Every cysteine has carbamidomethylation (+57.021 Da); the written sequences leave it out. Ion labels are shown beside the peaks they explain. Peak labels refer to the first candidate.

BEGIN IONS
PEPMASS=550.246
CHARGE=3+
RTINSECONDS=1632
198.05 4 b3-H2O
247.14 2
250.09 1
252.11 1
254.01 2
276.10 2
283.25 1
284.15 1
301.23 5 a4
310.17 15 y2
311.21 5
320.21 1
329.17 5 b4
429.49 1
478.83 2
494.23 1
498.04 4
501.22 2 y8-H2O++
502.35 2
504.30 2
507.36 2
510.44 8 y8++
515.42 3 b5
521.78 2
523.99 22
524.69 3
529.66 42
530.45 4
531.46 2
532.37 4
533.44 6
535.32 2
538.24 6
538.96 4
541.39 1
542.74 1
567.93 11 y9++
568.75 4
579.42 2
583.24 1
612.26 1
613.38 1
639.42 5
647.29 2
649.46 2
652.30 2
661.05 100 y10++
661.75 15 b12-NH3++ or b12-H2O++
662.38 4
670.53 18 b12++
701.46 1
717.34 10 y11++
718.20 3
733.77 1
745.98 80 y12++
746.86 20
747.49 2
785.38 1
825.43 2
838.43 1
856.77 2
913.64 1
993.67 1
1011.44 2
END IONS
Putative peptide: GTGLWDEDHVNDYK (99%)
Elemental formula: C72H101N19O26
Theoretical neutral mass: 1647.7165 Da
Explained intensity: 59%
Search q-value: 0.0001
Source protein: Uncharacterized protein (Tb05.45E22.420, Q57Z37)
Position in protein: 18-31
Observed mass: 1647.716 Da
Residues the ladder does not order: G1-T2, E7-D12, Y13-K14

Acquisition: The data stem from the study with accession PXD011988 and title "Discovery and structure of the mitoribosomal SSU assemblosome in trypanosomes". Species sampled: Trypanosoma brucei brucei TREU927. The protease here was trypsin. What were the spectra measured on? LTQ Orbitrap Elite. Expect fragment mass errors of up to 0.5 m/z.